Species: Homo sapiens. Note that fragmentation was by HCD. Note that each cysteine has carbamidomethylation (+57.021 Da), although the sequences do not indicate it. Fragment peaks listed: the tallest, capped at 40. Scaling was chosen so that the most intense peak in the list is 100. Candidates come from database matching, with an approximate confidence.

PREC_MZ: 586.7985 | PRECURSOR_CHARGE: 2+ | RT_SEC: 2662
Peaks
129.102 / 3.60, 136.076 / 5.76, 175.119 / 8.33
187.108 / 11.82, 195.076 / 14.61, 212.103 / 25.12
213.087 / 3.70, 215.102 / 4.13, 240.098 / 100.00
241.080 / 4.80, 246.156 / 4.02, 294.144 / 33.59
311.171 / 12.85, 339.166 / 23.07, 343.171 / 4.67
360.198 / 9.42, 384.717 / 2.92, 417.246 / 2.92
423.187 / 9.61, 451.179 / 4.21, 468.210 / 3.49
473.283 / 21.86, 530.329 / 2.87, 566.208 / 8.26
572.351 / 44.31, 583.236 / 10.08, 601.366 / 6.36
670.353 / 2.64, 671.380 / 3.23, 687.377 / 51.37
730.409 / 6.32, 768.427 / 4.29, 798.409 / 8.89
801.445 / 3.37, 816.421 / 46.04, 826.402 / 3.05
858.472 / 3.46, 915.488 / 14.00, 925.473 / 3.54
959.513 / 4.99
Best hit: (ac)-TNVEDVLNAR, probability 99%
Precursor error: -0.7 ppm; Bond coverage: 8 of 9; Source protein: Coiled-coil domain-containing protein 43 (CCDC43, Q96MW1); Position in protein: 168-177; Organism: Homo sapiens; Observed mass: 1171.582 Da
Assigned peaks: y1 (175.119), y2 (246.156), y3 (360.198), y4 (473.283), y5 (572.351), y6 (687.377), y7 (816.421), y8 (915.488), y3-NH3 (343.171), y6-NH3 (670.353), y7-H2O (798.409), b2-H2O (240.098), b2-NH3 (241.080), b3-H2O (339.166), b4-H2O (468.210), b5-H2O (583.236), DV-CO internal (187.108), DV internal (215.102)